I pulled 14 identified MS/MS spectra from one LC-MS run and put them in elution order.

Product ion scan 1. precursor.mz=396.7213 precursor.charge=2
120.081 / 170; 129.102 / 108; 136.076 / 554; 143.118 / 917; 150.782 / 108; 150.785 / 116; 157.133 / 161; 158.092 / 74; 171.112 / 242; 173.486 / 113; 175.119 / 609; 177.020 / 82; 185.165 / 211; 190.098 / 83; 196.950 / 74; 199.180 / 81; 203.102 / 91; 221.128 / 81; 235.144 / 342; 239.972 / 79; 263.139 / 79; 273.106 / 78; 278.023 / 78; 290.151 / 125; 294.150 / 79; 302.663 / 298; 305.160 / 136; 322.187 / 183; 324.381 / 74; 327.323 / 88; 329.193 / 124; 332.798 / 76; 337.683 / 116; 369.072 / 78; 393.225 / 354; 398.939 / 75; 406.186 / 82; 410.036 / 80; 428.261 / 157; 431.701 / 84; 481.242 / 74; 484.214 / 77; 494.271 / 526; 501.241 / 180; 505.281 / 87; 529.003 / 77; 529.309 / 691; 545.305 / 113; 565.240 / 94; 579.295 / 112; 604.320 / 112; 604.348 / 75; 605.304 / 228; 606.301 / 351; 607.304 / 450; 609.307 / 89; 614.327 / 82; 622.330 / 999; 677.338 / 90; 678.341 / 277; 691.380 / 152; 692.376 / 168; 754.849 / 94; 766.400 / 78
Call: AVQTAFR, almost certain, 99%
Ion assignments: Imm-F at 120.08, a2+ at 143.12, y1-NH3+ at 158.09, b2+ at 171.11, y1+ at 175.12, y5-H2O++ at 302.66, y2-NH3+ at 305.16, y2+ at 322.19, y3+ at 393.23, y4+ at 494.27, y5-H2O+ at 604.32, y5-NH3+ at 605.30, y5+ at 622.33

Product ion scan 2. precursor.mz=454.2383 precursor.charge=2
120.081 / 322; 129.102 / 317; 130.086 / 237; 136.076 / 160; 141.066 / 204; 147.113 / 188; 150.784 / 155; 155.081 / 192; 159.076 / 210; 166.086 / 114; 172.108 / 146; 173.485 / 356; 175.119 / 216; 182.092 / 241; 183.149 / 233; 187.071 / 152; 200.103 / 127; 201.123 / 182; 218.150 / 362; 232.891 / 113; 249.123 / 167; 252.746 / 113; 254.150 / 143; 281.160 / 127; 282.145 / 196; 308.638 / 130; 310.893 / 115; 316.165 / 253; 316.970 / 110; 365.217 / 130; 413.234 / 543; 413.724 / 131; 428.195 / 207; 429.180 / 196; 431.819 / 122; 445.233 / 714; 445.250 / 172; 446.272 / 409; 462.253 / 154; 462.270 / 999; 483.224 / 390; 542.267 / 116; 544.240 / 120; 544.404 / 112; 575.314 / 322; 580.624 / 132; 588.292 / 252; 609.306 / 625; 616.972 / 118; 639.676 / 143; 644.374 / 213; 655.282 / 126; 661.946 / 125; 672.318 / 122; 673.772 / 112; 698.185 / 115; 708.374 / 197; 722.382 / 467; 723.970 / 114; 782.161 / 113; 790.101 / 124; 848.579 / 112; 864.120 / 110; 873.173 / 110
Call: QAVM(+15.99)PFAK, almost certain, 99%
Ion assignments: Imm-F at 120.08, y1-H2O+ at 129.10, y1-NH3+ at 130.09, y1+ at 147.11, a2+ at 172.11, b2-H2O+ at 182.09, b2+ at 200.10, y2-NH3+ at 201.12, y2+ at 218.15, b3-H2O+ at 281.16, b3-NH3+ at 282.15, PFA internal at 316.17, y3+ at 365.22, b4-H2O+ at 428.20, b4-NH3+ at 429.18, p-H2O++ at 445.23, y4+ at 462.27, y5+ at 609.31, y6-CH4SO+ at 644.37, b6-H2O+ at 672.32, y6+ at 708.37

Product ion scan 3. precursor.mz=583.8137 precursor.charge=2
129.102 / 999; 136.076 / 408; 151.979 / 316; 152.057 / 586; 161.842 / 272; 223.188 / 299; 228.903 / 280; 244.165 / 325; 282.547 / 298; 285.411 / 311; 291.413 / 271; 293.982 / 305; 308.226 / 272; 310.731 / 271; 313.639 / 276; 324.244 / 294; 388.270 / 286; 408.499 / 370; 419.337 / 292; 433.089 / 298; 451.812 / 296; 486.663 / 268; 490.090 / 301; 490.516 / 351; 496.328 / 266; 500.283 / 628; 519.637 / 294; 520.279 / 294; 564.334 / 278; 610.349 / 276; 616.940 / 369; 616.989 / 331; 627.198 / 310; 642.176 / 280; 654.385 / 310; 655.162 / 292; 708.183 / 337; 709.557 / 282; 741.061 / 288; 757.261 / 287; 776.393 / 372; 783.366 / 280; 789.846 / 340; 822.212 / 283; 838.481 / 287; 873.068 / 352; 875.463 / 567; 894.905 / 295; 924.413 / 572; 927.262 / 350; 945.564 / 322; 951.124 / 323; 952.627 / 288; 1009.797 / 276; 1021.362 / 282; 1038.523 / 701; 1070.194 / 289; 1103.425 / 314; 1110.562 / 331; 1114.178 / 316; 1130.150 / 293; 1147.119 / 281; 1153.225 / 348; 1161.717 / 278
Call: KYVFEPNAAK, highly likely, 90%
Ion assignments: y1-H2O+ at 129.10, Imm-Y at 136.08, y5+ at 500.28, y7+ at 776.39, y8+ at 875.46, y9+ at 1038.52

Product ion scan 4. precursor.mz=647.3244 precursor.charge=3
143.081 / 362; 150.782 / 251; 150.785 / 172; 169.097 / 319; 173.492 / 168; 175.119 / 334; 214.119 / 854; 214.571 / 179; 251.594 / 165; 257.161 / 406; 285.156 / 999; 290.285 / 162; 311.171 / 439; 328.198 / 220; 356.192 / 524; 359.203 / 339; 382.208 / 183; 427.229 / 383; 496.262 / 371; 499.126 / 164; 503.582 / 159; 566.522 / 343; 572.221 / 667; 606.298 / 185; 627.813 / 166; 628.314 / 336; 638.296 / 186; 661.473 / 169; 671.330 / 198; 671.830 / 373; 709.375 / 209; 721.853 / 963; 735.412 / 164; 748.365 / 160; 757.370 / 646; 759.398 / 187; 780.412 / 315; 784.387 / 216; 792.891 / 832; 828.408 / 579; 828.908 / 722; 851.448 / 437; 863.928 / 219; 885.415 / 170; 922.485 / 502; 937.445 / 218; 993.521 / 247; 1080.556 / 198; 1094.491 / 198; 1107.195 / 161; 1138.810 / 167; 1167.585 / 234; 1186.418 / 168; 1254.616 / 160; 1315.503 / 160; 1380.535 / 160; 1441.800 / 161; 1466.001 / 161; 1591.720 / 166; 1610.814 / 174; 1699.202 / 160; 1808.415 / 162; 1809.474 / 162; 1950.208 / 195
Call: AAAAAAATSSSSAAAAAAAHSPR, almost certain, 99%
Ion assignments: b2+ at 143.08, y1+ at 175.12, b3+ at 214.12, a4+ at 257.16, b4+ at 285.16, a5+ at 328.20, b5+ at 356.19, y3+ at 359.20, b6+ at 427.23, y4+ at 496.26, y14++ at 627.81, y15++ at 671.33, y7+ at 709.38, y16++ at 721.85, y17-H2O++ at 748.37, y17++ at 757.37, y8+ at 780.41, y18++ at 792.89, y19++ at 828.41, y19++ M+1 at 828.91, y9+ at 851.45, y20++ at 863.93, y10+ at 922.49, y11+ at 993.52, y12+ at 1080.56, y13+ at 1167.59, y14+ at 1254.62

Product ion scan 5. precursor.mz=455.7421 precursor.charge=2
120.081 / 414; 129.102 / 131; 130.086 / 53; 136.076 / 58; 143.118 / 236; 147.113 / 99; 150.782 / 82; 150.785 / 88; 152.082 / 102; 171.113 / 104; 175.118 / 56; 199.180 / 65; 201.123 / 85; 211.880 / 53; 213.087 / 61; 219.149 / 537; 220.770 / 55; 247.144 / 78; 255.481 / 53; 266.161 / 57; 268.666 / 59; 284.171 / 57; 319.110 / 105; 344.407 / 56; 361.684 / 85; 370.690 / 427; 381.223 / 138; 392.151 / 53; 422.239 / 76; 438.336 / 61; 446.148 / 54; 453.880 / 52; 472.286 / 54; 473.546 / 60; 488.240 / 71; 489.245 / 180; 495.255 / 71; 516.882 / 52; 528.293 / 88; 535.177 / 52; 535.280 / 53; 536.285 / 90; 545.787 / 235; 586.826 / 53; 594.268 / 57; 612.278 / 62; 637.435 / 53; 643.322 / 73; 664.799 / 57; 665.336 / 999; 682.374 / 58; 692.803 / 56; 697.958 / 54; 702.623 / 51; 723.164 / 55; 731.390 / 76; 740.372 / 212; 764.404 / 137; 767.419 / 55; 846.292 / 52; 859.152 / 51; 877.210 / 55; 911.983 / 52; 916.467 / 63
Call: GIPDFPHK, almost certain, 99%
Ion assignments: Imm-F at 120.08, y1-H2O+ at 129.10, y1-NH3+ at 130.09, a2+ at 143.12, y1+ at 147.11, b2+ at 171.11, y2-H2O+ at 266.16, y2+ at 284.17, y6-H2O++ at 361.68, y6++ at 370.69, y3+ at 381.22, y4+ at 528.29, PDFPH internal at 594.27, y5+ at 643.32, y6+ at 740.37

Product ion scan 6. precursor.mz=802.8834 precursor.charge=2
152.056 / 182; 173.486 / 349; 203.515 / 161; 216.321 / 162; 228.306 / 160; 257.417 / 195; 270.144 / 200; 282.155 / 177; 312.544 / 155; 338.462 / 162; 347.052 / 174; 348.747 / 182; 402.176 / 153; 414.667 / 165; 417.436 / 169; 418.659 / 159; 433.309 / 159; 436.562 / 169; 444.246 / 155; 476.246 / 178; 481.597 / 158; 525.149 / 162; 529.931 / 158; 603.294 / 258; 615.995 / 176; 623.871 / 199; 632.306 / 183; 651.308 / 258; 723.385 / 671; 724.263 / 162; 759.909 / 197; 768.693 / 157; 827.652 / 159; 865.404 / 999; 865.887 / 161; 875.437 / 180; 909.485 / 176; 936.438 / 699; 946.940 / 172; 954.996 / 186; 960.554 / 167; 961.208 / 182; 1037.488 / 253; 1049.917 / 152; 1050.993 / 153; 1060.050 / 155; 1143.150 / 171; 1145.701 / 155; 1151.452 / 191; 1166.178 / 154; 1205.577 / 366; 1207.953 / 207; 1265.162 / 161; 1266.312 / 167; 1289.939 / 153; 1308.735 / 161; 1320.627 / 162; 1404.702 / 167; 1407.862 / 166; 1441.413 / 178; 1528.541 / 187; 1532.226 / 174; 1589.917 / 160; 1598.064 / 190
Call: GDIGGPATAPYEEATR, highly likely, 90%
Ion assignments: PAT internal at 270.14, y4+ at 476.25, y11++ at 603.29, b8-H2O+ at 651.31, y7+ at 865.40, y8+ at 936.44, y9+ at 1037.49, y11+ at 1205.58

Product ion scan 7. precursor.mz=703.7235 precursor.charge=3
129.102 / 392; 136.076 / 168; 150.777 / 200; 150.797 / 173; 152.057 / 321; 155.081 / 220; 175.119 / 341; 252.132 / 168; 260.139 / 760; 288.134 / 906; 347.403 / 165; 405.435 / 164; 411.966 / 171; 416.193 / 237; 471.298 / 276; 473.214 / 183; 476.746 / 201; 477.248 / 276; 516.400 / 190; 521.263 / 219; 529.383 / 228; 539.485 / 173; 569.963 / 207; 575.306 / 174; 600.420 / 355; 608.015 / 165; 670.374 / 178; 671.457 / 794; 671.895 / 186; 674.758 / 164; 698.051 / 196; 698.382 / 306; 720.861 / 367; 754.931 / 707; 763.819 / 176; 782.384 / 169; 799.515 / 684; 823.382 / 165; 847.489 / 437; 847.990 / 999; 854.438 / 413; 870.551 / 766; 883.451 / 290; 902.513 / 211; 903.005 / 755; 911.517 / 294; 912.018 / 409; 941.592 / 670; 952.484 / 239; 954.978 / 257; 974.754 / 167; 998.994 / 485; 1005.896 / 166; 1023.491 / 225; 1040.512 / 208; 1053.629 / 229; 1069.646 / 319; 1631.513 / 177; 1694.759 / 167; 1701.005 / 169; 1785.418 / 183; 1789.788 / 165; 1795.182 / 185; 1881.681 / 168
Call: TWQGKPENVQAAQAALLKR, almost certain, 99%
Ion assignments: y1+ at 175.12, a2+ at 260.14, b2+ at 288.13, b3+ at 416.19, y9++ at 471.30, b4+ at 473.21, y4+ at 529.38, y5+ at 600.42, y17+++ at 608.02, y6+ at 671.46, p-NH3+++ at 698.05, p-NH3+++ M+1 at 698.38, y14++ at 754.93, b15-NH3++ at 782.38, y7+ at 799.52, y16++ at 847.49, y8+ at 870.55, y17-H2O++ at 902.51, y17-NH3++ at 903.01, y17++ at 911.52, y17++ M+1 at 912.02, y9+ at 941.59, b9-NH3+ at 1023.49, b9+ at 1040.51, y10+ at 1069.65

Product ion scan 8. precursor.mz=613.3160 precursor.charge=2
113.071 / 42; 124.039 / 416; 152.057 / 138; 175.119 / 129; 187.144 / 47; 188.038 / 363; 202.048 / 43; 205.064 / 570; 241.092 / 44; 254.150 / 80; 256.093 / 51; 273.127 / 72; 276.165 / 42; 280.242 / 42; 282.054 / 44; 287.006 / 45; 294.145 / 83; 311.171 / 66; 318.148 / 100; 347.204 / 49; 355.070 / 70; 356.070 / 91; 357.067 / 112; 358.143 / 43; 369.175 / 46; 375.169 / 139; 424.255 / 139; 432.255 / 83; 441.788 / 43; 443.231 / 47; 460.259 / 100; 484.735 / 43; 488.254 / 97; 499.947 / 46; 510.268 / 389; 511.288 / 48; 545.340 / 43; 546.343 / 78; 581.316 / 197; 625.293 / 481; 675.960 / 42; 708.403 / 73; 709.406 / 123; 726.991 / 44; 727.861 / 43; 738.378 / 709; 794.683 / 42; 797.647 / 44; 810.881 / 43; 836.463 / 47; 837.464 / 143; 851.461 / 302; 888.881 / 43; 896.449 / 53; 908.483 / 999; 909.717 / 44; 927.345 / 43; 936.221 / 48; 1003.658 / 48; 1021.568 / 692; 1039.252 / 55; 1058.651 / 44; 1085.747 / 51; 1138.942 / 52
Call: GM(+15.99)LGLIDYATR, almost certain, 99%
Ion assignments: y1+ at 175.12, b2+ at 205.06, b3-CH4SO+ at 254.15, y2+ at 276.17, b4-CH4SO+ at 311.17, b3+ at 318.15, y3+ at 347.20, b4+ at 375.17, b5-CH4SO+ at 424.26, a5+ at 460.26, b5+ at 488.25, y4+ at 510.27, y9++ at 511.29, p-CH4SO++ at 581.32, y5+ at 625.29, y6+ at 738.38, y7+ at 851.46, y8+ at 908.48, y9+ at 1021.57

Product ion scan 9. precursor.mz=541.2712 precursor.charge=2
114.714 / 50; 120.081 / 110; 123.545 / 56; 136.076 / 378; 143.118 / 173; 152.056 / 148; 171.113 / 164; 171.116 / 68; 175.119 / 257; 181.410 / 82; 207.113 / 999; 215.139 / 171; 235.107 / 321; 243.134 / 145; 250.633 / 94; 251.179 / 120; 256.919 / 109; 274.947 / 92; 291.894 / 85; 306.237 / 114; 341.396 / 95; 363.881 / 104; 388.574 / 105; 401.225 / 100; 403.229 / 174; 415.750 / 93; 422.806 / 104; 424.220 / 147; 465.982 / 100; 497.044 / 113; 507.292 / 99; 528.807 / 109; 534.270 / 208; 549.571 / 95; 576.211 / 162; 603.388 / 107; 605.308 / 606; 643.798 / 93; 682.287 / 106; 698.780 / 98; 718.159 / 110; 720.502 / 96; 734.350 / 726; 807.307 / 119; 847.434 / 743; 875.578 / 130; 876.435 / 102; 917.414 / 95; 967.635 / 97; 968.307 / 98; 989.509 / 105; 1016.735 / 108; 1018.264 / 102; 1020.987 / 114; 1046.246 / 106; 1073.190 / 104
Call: AYLEAMLDR, almost certain, 99%
Ion assignments: Imm-Y at 136.08, y1+ at 175.12, a2+ at 207.11, LE-CO internal at 215.14, b2+ at 235.11, LE internal at 243.13, y3+ at 403.23, y7++ at 424.22, y4+ at 534.27, y5+ at 605.31, y6+ at 734.35, y7+ at 847.43

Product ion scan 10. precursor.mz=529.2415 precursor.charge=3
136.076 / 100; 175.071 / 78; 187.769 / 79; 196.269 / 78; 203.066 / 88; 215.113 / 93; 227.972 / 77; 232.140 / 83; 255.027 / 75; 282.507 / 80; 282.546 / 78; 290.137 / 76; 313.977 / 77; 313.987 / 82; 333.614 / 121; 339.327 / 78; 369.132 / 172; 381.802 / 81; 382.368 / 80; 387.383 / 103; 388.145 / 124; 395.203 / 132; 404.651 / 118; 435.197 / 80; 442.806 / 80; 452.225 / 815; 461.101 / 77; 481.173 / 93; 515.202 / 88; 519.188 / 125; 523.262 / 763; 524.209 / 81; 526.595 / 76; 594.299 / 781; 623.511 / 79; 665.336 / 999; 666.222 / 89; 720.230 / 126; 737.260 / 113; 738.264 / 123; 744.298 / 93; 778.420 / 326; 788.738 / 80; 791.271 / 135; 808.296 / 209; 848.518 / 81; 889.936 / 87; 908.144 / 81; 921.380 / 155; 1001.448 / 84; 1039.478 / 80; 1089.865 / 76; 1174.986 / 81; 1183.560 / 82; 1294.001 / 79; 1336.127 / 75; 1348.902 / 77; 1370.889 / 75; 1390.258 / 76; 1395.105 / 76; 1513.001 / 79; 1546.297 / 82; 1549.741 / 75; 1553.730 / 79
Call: SDNAMM(+15.99)AALAAAGYGR, highly likely, 95%
Ion assignments: Imm-Y at 136.08, a2+ at 175.07, b2+ at 203.07, y2-NH3+ at 215.11, y2+ at 232.14, b4+ at 388.15, y3+ at 395.20, y4-NH3+ at 435.20, y4+ at 452.23, b5+ at 519.19, y5+ at 523.26, y6+ at 594.30, y7+ at 665.34, b6+ at 666.22, b7-NH3+ at 720.23, b7+ at 737.26, b8-CH4SO+ at 744.30, y8+ at 778.42, b8-NH3+ at 791.27, b8+ at 808.30, b9+ at 921.38

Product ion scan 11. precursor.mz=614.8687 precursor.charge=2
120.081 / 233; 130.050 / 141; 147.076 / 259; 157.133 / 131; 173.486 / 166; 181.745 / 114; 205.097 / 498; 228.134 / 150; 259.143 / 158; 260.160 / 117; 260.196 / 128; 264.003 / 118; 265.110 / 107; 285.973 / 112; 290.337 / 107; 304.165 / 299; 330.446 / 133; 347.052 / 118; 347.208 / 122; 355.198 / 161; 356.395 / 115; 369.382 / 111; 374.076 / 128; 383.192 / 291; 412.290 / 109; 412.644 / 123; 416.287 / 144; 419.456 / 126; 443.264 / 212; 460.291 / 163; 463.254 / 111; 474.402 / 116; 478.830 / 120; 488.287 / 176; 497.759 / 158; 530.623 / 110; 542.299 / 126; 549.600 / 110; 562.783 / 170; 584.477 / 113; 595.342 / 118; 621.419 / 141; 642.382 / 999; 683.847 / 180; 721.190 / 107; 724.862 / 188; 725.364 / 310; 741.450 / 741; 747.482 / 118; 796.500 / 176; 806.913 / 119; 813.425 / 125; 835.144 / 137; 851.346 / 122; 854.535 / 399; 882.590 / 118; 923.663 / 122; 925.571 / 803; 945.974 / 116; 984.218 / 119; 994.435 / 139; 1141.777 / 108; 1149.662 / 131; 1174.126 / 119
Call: FGVALVPEGVLK, almost certain, 99%
Ion assignments: Imm-F at 120.08, b2+ at 205.10, GVA internal at 228.13, y2+ at 260.20, b3+ at 304.17, VPEG internal at 383.19, y4+ at 416.29, a5+ at 460.29, b5+ at 488.29, y6+ at 642.38, y7+ at 741.45, y8+ at 854.54, y9+ at 925.57

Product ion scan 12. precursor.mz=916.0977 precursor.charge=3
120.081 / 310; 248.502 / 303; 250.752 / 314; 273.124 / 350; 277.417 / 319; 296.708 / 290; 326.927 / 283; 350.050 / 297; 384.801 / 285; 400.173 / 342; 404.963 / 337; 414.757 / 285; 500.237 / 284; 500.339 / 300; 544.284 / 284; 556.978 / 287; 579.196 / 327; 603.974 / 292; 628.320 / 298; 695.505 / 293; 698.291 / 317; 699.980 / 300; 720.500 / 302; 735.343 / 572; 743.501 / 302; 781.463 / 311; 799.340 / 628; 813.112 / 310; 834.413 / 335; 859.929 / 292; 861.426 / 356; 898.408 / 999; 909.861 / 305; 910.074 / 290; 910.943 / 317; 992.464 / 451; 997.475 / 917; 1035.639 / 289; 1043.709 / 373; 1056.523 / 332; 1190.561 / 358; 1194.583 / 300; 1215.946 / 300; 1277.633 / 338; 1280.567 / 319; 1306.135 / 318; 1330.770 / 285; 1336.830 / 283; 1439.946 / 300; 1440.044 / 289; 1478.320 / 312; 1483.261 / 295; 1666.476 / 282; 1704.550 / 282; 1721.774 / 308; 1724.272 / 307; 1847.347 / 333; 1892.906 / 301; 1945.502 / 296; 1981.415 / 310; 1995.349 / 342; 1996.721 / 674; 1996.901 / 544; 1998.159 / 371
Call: FSQTFHLMPTPNNSFVVTNDM(+15.99)FR, highly likely, 90%
Ion assignments: Imm-F at 120.08, y6++ at 400.17, y5+ at 698.29, y6-CH4SO+ at 735.34, y6+ at 799.34, y7-CH4SO+ at 834.41, b7+ at 861.43, y7+ at 898.41, b8+ at 992.46, y8+ at 997.48, b10+ at 1190.56

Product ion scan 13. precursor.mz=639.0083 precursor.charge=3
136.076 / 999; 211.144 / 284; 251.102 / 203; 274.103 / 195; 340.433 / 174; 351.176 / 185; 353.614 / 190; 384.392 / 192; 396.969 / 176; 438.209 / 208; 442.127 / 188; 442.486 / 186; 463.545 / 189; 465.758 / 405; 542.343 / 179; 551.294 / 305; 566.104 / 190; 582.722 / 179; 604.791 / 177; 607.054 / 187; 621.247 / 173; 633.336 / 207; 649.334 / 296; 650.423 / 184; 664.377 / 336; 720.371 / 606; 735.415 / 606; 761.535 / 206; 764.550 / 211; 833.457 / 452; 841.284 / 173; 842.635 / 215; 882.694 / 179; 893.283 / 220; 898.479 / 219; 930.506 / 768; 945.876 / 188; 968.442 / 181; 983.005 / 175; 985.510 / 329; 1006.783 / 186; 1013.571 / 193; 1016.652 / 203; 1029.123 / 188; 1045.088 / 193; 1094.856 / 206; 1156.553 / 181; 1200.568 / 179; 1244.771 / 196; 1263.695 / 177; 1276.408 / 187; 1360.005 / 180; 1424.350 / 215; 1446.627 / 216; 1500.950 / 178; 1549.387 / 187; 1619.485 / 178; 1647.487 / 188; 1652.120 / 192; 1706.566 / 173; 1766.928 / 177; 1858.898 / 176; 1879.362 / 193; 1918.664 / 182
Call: HNVSLLAYSPLAGGMLSGK, almost certain, 99%
Ion assignments: Imm-Y at 136.08, b3+ at 351.18, b4+ at 438.21, y10++ at 465.76, b5+ at 551.29, p-NH3+++ at 633.34, y7+ at 649.33, b6+ at 664.38, y8+ at 720.37, b7+ at 735.42, y9+ at 833.46, b8+ at 898.48, y10+ at 930.51, b9+ at 985.51

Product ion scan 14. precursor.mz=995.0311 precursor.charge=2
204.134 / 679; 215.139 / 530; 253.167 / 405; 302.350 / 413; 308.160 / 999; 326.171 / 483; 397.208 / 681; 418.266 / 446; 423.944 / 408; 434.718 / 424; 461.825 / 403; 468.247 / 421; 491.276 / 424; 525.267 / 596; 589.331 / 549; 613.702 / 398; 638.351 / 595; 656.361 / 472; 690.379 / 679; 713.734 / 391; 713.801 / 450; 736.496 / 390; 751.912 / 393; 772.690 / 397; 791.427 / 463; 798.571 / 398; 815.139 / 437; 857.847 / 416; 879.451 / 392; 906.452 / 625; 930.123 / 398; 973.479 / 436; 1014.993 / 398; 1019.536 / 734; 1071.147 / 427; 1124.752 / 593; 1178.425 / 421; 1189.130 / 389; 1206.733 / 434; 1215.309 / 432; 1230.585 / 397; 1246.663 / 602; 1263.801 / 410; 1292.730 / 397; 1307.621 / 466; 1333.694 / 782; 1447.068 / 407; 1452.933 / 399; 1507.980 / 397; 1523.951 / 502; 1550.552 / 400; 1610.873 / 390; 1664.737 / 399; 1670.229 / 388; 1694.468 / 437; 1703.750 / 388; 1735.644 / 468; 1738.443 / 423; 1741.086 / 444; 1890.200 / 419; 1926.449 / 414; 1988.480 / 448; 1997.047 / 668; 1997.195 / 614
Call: ELTAAGLSNLIDTTGNTIGK, highly likely, 90%
Ion assignments: y2+ at 204.13, a2+ at 215.14, b3-H2O+ at 326.17, b4-H2O+ at 397.21, y4+ at 418.27, b5-H2O+ at 468.25, b6-H2O+ at 525.27, y6+ at 589.33, b7-H2O+ at 638.35, b7+ at 656.36, y7+ at 690.38, y8+ at 791.43, y9+ at 906.45, y10+ at 1019.54, y12+ at 1246.66, y13+ at 1333.69

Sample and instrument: The origin of the sample is Chlamydomonas reinhardtii. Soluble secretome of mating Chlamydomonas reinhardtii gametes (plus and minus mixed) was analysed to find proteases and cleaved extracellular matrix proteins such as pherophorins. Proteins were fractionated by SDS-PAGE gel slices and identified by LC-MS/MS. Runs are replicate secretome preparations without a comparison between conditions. Recorded for this sample: material: soluble secretome of mating gametes; extract: SDS-PAGE gel slice, tryptic digest. The sample was digested using trypsin. Spectrometer: Orbitrap Fusion.